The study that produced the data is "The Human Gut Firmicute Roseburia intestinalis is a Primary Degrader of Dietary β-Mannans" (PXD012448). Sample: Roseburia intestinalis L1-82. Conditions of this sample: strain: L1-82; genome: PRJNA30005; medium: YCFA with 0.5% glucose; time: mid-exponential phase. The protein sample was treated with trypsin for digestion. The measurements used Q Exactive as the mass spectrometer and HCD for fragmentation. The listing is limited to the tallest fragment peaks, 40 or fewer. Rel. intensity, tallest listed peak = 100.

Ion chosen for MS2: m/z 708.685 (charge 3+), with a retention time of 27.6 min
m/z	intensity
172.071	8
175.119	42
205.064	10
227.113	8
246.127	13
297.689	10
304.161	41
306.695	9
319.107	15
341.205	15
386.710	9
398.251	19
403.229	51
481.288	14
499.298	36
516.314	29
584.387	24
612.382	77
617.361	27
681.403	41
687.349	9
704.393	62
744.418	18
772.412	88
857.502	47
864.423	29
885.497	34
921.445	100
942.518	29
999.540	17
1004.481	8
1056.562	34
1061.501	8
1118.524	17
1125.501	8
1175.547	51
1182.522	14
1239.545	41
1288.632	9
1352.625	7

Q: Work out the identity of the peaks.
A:
  172.07 internal-GGG
  175.12 y1
  205.06 internal-GM[+15.9949]
  297.69 b6-H2O^2+
  304.16 y2
  306.70 b6^2+
  319.11 internal-GGGM[+15.9949]
  386.71 b7^2+
  398.25 b4
  403.23 y3
  481.29 b5-H2O
  499.30 b5
  516.31 y4
  584.39 a6
  612.38 b6
  617.36 y5
  687.35 parent-CH4SO^3+
  704.39 y6
  744.42 a7
  772.41 b7
  857.50 a8
  864.42 y7
  885.50 b8
  921.45 y8
  942.52 b9
  999.54 b10
  1004.48 y9-CH4SO
  1056.56 b11
  1061.50 y10-CH4SO
  1118.52 y11-CH4SO
  1125.50 y10
  1175.55 y12-CH4SO
  1182.52 y11
  1239.55 y12
  1288.63 y13-CH4SO
  1352.63 y13

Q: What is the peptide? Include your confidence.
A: RGLATLC[+57.0215]IGGGM[+15.9949]GC[+57.0215]STIVER (near certain, 99%)

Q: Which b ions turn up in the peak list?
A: b4, b5, b6, b7, b8, b9, b10 and b11.